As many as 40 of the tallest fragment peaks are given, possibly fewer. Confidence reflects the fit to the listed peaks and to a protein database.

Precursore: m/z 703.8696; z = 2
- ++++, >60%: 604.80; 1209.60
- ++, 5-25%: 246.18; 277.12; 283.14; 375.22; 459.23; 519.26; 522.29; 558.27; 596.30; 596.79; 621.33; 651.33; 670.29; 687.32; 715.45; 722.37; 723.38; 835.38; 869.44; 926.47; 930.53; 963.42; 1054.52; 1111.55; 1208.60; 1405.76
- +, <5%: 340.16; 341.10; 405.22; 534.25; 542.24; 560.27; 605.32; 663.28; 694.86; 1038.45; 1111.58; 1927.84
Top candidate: VVPGQGFAEFEVK
Assignment confidence: 0.99
Other possibilities: none
Mods: none; Error: +0.3 ppm; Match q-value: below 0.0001; Taxon: Schizosaccharomyces pombe; Stretches of unproven order: V12-K13
Assignments:
y2 246.18
y3 375.22
y4 522.29
y5 651.33
y6 722.37
y7 869.44
y8 926.47
y9 1054.52
y10 1111.55
y11 1208.60
y11^2 604.80
y9-NH3^2 519.26
y11-NH3^2 596.30
precursor-H2O^2 694.86
internal-PGQG 340.16

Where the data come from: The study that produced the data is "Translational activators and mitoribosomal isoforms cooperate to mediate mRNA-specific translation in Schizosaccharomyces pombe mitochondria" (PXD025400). The sample was sourced from Schizosaccharomyces pombe 927. Sample conditions: material: mitochondria; extract: anti-cMyc immunoprecipitate. Protease: trypsin. Spectrometer: timsTOF Pro.